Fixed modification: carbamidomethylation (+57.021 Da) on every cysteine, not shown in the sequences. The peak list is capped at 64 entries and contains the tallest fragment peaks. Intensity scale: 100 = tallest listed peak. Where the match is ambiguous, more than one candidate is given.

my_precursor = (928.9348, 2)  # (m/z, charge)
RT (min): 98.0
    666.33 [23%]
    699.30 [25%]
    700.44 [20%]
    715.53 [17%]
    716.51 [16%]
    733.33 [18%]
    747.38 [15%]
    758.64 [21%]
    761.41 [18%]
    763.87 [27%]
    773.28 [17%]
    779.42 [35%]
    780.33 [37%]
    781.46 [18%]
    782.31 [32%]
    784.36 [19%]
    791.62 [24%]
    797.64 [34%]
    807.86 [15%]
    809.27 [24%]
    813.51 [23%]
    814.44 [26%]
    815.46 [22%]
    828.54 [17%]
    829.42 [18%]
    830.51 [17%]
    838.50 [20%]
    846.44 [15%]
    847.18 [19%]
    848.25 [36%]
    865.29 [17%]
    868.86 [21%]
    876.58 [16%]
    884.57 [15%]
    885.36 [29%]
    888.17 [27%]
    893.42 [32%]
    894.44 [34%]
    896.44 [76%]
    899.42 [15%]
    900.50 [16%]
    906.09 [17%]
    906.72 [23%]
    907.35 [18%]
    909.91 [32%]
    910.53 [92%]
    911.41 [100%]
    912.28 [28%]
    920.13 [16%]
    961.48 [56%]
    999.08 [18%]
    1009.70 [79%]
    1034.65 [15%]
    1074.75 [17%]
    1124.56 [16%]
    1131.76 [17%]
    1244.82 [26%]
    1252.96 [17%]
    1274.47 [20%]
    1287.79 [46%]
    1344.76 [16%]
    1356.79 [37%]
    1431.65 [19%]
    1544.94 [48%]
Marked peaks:
- 715.53: y6-H2O
- 733.33: y6
- 848.25: y7
- 896.44: b9
- 920.13: parent-H2O 2+
- 961.48: y8
- 1009.70: b10
- 1074.75: y9
- 1124.56: b11
- 1131.76: y10
- 1287.79: b12
- 1344.76: b13
- 1356.79: y13
- 1431.65: b14
- 1544.94: b15
Candidates: {"EELEGPAGIIDYGSLMY": "99%"}
Modifications: none; Precursor mass error: +0.0 ppm; Explained intensity: 29%; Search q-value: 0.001; Precursor neutral mass: 1855.855 Da; Specificity: one end was not made by the enzyme; Stretches of unproven order: E1-E4, G5-A7, M16-Y17

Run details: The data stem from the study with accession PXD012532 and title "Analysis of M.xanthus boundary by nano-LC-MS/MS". The analysed material came from Myxococcus xanthus DK 1622. For digestion, trypsin was used. Fragmentation was carried out by CID, with LTQ Orbitrap Velos as the instrument. Fragment masses are of low resolution, good to about 0.5 m/z.